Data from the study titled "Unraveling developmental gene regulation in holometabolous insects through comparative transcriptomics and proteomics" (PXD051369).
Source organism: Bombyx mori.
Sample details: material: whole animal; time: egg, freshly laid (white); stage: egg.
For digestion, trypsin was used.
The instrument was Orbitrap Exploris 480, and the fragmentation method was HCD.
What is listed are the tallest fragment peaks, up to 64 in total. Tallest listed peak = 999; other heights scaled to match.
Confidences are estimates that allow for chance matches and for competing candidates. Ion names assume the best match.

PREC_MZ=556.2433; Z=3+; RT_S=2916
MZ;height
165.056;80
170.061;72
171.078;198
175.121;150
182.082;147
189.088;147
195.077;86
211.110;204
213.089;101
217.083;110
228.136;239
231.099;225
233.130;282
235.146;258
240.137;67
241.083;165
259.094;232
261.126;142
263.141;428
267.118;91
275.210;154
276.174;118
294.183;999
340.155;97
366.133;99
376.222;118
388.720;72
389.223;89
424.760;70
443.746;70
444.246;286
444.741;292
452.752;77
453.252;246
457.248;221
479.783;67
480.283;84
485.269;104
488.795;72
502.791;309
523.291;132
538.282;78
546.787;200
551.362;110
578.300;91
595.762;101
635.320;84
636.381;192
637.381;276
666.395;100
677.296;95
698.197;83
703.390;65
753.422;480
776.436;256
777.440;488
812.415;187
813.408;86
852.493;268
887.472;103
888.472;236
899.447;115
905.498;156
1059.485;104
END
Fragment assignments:
y7: 812.415
a2: 189.088
y8: 899.447
b2: 217.083
y9: 1059.485
y10++: 595.762
y11++: 677.296
y5: 578.300
Call: TDPYMC[+57.0215]SPHASC[+57.0215]IK
P(correct): 90%
Could also be: n/a
Precursor error: +7.9 ppm
Share of listed intensity explained: 9%
Bonds covered: 7 of 13
Source protein: Nidogen (100286769, A0A8R2G7Q2)
Position in protein: 957-970
Taxon: Bombyx mori